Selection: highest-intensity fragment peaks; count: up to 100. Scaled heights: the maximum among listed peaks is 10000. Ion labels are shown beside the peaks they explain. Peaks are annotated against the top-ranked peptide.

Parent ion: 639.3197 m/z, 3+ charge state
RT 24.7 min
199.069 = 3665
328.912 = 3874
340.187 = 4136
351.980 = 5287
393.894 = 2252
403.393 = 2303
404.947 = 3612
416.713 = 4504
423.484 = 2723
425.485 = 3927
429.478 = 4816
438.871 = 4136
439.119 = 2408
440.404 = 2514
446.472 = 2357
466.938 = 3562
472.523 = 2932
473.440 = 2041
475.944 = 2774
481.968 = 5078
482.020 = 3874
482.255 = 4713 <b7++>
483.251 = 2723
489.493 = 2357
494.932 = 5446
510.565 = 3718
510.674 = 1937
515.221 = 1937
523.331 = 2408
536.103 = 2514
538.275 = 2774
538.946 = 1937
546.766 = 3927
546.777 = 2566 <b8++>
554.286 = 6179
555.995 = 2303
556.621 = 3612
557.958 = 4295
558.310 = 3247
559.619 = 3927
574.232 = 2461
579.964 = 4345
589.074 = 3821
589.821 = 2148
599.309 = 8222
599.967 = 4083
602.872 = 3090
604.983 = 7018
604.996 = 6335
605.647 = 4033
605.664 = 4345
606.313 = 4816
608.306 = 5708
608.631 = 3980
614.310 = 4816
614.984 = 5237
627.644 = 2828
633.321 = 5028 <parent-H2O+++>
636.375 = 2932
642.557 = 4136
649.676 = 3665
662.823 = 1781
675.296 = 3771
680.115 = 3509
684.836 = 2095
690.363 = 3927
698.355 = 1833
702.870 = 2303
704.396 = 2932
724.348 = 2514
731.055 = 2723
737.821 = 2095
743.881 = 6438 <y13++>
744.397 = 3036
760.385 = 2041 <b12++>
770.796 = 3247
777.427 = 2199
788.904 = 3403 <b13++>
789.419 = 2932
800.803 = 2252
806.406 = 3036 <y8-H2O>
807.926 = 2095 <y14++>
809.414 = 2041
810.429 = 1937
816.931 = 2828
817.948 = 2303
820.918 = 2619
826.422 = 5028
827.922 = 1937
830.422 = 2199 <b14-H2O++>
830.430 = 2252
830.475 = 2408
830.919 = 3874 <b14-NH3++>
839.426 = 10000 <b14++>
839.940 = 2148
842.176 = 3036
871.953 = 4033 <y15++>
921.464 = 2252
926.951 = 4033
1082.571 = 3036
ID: (ac)-MQKYEKLEKIGEGTYG (prob. 90%)
Elemental formula: C85H134N20O28S | Calculated monoisotopic mass: 1914.9397 Da | Taxon: Mus musculus | Precursor neutral mass: 1914.937 Da | Order taken from the database: Y4-L7, K9-E12, Y15-G16

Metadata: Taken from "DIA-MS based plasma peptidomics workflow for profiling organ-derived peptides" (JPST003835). The sample was taken from Mus musculus. The workflow contained no protease digestion step. The mass spectrometer was timsTOF HT.